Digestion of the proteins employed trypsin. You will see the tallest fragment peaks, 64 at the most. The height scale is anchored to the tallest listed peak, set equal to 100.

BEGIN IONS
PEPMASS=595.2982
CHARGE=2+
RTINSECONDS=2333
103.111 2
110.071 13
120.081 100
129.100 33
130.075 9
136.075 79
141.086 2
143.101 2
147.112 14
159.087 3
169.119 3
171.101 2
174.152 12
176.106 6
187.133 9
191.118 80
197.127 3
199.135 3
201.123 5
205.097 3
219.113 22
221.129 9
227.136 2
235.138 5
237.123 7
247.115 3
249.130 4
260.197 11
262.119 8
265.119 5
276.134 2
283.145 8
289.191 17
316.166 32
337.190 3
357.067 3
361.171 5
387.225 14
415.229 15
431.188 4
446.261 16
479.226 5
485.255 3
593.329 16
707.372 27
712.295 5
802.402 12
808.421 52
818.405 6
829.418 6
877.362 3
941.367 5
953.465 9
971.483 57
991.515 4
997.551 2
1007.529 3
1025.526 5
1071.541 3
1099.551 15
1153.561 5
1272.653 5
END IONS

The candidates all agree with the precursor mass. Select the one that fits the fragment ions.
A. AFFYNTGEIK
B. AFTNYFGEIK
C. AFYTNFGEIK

C.

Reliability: very high, 99%
Explained peaks: 120.081 imm. F | 136.075 imm. Y | 147.112 y(1) | 191.118 a(2) | 205.097 int. FG | 219.113 b(2) | 237.123 int. YT-CO | 260.197 y(2) | 262.119 int. NF | 265.119 int. YT | 446.261 y(4) | 593.329 y(5) | 707.372 y(6) | 808.421 y(7) | 953.465 y(8)-H2O | 971.483 y(8)